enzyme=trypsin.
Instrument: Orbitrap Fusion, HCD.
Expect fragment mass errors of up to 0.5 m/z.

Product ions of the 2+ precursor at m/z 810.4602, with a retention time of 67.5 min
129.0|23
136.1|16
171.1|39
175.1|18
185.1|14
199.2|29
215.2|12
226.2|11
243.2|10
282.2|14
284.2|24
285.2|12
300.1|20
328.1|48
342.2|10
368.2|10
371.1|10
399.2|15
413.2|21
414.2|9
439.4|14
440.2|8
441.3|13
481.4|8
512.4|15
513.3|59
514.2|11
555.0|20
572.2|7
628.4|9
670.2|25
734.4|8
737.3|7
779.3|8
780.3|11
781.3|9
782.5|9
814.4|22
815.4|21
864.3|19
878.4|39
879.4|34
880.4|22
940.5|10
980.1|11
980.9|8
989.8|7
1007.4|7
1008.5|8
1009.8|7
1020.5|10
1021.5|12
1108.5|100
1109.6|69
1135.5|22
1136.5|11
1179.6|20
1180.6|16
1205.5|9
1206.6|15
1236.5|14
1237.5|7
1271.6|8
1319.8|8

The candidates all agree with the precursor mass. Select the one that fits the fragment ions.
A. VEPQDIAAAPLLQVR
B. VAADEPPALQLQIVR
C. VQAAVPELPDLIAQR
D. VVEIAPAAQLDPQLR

VVEIAPAAQLDPQLR, listed as D. Ion types: b and y; matched: 3 for A, 5 for B, 2 for C and 12 for D.

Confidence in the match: very high
Marked peaks:
a2	171.1
y1	175.1
b2	199.2
a3	300.1
b3	328.1
y3-NH3	399.2
a4	413.2
b4	441.3
b5	512.4
y4	513.3
y4 M+1	514.2
y10²⁺	555.0
y5	628.4
b8-NH3	734.4
y8	940.5
y10	1108.5
y10 M+1	1109.6
y11	1179.6
y11 M+1	1180.6